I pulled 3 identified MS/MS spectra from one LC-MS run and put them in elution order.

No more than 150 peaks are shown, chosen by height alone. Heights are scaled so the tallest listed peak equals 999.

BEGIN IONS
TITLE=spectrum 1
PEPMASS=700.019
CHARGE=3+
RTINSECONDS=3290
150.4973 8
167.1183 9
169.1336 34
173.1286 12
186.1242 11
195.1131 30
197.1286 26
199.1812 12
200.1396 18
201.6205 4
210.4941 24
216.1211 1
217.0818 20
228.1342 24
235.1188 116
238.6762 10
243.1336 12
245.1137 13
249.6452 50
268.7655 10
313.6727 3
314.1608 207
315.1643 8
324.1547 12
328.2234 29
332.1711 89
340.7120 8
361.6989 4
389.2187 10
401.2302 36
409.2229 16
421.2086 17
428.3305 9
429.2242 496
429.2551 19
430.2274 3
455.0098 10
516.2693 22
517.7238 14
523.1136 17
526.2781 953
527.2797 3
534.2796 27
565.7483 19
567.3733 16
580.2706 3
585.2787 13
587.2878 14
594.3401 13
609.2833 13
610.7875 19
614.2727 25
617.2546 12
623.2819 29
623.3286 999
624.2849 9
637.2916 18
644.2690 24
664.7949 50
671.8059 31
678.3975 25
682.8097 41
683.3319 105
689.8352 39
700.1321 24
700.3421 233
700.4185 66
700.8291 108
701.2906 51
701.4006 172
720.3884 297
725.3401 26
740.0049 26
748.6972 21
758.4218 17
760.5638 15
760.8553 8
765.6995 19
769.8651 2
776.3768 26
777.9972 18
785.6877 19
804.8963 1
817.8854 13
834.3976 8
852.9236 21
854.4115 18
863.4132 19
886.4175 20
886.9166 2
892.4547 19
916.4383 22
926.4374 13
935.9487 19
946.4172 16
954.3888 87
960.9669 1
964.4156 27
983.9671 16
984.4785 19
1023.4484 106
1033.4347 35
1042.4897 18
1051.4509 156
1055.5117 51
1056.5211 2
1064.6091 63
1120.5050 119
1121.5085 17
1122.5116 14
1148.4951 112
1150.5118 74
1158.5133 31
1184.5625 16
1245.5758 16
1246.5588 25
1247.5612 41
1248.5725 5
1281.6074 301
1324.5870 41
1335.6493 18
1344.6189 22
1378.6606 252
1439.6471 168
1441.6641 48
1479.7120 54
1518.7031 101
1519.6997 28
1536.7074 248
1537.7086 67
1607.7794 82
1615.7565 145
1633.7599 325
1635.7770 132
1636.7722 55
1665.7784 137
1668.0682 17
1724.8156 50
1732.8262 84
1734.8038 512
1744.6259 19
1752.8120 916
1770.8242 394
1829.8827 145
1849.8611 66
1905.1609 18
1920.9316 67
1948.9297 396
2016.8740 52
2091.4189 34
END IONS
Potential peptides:
#1 HPPPPPPPPEYGPHADSPVL (confidence 99%)
Intensity explained: 53% | Protein's organism: Homo sapiens
What each peak is: 167.1183 PP-CO internal; 169.1336 PV-CO internal; 195.1131 PP internal; 197.1286 PV internal; 235.1188 b2; 314.1608 b3-H2O; 315.1643 b3-H2O isotope; 324.1547 PPE internal; 328.2234 y3; 332.1711 b3; 389.2187 PPPP internal; 401.2302 a4; 409.2229 b8²⁺; 421.2086 PPPE internal; 429.2242 b4; 430.2274 b4 isotope; 526.2781 b5; 527.2797 b5 isotope; 623.3286 b6; 689.8352 y13²⁺; 720.3884 b7; 892.4547 y9; 983.9671 b19²⁺; 1055.5117 y10; 1056.5211 y10 isotope; 1184.5625 y11; 1281.6074 y12; 1378.6606 y13; 1479.7120 b14-H2O; 1665.7784 b16-H2O; 1752.8120 b17-H2O; 1770.8242 b17; 1849.8611 b18-H2O; 1948.9297 b19-H2O

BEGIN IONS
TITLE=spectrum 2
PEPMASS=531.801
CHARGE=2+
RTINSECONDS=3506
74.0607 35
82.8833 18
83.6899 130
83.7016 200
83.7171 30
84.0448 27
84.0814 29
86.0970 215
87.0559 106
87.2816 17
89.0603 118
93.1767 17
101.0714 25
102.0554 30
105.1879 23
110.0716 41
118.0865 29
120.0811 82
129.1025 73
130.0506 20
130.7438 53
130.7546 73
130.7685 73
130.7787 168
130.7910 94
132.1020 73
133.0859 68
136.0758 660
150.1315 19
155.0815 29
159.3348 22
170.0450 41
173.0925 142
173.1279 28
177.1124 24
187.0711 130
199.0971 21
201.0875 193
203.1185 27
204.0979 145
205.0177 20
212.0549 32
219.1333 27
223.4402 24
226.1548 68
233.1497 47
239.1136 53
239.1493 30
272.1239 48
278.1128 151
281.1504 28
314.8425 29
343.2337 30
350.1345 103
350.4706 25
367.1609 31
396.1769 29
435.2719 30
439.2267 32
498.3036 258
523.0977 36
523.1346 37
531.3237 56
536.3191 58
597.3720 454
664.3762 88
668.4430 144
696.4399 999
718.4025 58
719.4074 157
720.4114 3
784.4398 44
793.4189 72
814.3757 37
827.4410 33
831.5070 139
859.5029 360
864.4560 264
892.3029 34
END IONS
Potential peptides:
#1 RIIDVVYNA (confidence 95%)
Intensity explained: 52% | Protein's organism: Homo sapiens
What each peak is: 86.0970 immonium L/I; 87.0559 immonium N; 136.0758 immonium Y; 187.0711 y2-NH3; 204.0979 y2; 278.1128 YN internal; 350.1345 y3-NH3; 367.1609 y3; 498.3036 b4; 597.3720 b5; 668.4430 a6; 696.4399 b6; 831.5070 a7; 859.5029 b7

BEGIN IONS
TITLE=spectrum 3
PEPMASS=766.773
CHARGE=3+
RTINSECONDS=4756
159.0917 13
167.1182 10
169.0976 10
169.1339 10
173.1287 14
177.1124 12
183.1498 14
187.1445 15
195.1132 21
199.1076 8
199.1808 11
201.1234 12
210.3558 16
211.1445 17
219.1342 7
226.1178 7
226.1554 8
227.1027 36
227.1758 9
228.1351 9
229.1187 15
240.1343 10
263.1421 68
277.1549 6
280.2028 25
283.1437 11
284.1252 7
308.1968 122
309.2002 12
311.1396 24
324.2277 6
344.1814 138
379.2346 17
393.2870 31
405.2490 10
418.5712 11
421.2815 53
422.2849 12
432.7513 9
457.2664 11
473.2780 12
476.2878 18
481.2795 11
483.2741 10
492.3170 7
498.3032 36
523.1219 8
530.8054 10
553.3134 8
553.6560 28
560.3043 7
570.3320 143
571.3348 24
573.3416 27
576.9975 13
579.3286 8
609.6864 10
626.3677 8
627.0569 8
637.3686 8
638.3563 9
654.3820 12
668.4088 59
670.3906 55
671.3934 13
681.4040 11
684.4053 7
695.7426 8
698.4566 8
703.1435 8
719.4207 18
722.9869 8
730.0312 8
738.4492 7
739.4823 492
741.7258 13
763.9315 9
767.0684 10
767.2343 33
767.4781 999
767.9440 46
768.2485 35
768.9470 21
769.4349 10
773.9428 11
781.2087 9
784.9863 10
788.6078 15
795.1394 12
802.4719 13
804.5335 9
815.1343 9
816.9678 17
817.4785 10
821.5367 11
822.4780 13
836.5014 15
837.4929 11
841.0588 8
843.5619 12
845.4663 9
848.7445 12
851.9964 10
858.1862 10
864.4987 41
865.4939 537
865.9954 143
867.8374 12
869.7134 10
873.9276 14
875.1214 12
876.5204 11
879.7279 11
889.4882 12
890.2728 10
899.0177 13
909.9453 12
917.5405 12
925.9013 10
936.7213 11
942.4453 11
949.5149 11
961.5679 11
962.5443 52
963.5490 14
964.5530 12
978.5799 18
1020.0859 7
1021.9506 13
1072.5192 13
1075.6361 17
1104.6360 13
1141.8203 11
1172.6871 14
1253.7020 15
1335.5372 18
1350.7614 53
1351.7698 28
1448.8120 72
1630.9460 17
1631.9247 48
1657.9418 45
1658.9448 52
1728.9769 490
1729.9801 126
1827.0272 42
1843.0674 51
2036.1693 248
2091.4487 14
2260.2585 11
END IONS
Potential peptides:
#1 SPKKGGAPAAPPPPPPPLAPPLIM (confidence 90%)
Intensity explained: 41% | Protein's organism: Homo sapiens
What each peak is: 167.1182 PP-CO internal; 169.0976 AP internal; 183.1498 PL-CO internal; 195.1132 PP internal; 199.1808 LI-CO internal; 211.1445 PL internal; 226.1178 GAP internal; 226.1554 PK internal; 227.1758 LI internal; 240.1343 APA internal; 263.1421 y2; 308.1968 PPL internal; 309.2002 PPL internal isotope; 324.2277 PLI internal; 379.2346 PPLA internal; 405.2490 PPPL internal; 421.2815 PPLI internal; 422.2849 PPLI internal isotope; 473.2780 y4; 476.2878 PPPLA internal; 481.2795 b5-NH3; 498.3032 b5; 570.3320 y5; 571.3348 y5 isotope; 573.3416 PPPPLA internal; 626.3677 b7; 763.9315 b17-H2O²⁺; 837.4929 a10; 865.4939 b10; 962.5443 b11; 963.5490 b11 isotope; 964.5530 b11 2nd isotope; 1253.7020 b14; 1350.7614 b15; 1351.7698 b15 isotope; 1657.9418 b18; 1658.9448 b18 isotope; 1728.9769 b19; 1729.9801 b19 isotope; 2036.1693 b22

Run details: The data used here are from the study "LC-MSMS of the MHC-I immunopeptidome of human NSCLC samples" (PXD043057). Sample organism: Homo sapiens. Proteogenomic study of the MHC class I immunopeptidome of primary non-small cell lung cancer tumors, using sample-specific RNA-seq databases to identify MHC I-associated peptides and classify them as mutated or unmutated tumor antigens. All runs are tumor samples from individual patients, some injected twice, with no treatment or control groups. Experimental condition: material: lung tumor tissue; clinical group: non-small cell lung carcinoma; extract: MHC class I immunoprecipitation (W6/32), eluted peptides. Was there a digestion step? No, the peptides were measured without protease treatment. MS used: orbitrap.